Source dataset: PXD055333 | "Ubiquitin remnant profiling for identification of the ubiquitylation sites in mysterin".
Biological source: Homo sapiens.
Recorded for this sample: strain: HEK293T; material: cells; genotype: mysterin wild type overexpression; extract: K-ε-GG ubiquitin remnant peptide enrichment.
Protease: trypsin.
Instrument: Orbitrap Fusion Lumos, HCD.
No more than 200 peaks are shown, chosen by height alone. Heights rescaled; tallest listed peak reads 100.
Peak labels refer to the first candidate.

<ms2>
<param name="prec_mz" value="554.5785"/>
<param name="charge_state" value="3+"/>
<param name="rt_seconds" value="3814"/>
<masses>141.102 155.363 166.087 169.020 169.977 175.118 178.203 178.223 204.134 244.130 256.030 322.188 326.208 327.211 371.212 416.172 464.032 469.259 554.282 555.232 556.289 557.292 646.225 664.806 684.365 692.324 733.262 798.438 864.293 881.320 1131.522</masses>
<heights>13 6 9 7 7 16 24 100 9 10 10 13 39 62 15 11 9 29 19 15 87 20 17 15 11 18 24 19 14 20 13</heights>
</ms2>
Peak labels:
175.118,y1
322.188,y2
416.172,b3
469.259,y3
556.289,y4
557.292,y4 isotope
646.225,b5
733.262,b6
798.438,y5
864.293,b7
1131.522,y8
Peptide: MFHDDSMK[GG]SFFR
Reliability: 99%
Lower-ranked matches: -
PTMs: a diglycine remnant of ubiquitin on K8
Error: +0.6 ppm
Backbone bonds with an ion: 9 of 11
Protein's organism: Homo sapiens